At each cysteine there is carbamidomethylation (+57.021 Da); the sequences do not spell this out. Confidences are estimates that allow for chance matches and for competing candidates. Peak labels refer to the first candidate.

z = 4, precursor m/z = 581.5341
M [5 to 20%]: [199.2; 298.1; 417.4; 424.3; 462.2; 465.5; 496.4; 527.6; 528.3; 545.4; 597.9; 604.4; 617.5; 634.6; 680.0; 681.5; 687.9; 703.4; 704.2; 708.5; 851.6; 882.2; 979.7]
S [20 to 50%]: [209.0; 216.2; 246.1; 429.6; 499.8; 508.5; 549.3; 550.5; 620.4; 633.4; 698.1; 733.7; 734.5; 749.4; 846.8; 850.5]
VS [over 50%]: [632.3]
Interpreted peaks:
246.1 → y2 +VK
462.2 → y4 +SE
549.3 → y5 +S
620.4 → y6 +A
749.4 → y7 +E
850.5 → y8 +T
597.9 → y11++ +SKE
698.1 → y13++ +SL
733.7 → y14++ +A
846.8 → y16++ +PE
882.2 → y17++ +A
680.0 → y19+++ +HH
216.2 → b2 +SQ
424.3 → b4 +AH
632.3 → b6 +HA
199.2 → b2-NH3
465.5 → b9++ or y13+++
633.4 → b6 isotope
851.6 → y8 isotope
Putative peptide: SQAHHAPEASLSKETEASSEVK
Confidence: 0.99
Modifications: none | Molecular formula: C96H155N29O38 | Theoretical neutral mass: 2322.1088 Da | Bonds covered: 14 of 21 | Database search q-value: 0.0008 | Measured neutral mass: 2322.107 Da | Residues whose order the peaks leave open: S1-Q2, P7-E8, S10-L11, S12-E14, S19-E20, V21-K22

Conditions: Origin (species): Ovis aries. The sample: strain: Ile-de-France; material: granulosa cells from preovulatory follicles; fraction: gel band 2. Enzyme used for proteolysis: trypsin. The peptides were measured on LTQ Orbitrap Velos. Fragment tolerance: 0.5 m/z.